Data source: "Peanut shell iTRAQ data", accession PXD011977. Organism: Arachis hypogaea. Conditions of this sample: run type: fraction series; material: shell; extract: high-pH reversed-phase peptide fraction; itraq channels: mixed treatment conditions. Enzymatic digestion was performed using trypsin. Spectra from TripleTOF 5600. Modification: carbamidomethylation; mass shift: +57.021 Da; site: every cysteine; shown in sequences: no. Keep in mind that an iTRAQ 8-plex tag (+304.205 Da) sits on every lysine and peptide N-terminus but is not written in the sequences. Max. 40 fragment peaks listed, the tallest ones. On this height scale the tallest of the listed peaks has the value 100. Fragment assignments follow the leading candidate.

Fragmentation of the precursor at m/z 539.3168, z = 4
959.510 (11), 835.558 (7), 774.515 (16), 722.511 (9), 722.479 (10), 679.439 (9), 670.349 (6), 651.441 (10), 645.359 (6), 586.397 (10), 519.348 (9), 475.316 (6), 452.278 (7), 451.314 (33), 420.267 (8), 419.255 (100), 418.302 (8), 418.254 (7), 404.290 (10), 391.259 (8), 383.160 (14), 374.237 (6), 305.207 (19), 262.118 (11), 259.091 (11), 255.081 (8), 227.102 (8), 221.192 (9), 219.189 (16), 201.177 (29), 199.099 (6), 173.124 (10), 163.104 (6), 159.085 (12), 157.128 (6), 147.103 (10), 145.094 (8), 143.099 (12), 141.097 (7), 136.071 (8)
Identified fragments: {"y1": 451.314, "y3": 651.441, "y4": 722.479, "y5": 835.558, "b1": 419.255, "b3": 645.359, "b6": 959.510, "a1": 391.259}
Best hit: NPESLNFNVIAISK
How sure: 99%
Modified residues: only the fixed ones; Formula: C83[13C]14H160N24[15N]2O28; Monoisotopic mass: 2153.2306 Da; Share of listed intensity explained: 37%; Bonds covered: 7 of 13; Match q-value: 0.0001; Precursor neutral mass: 2153.238 Da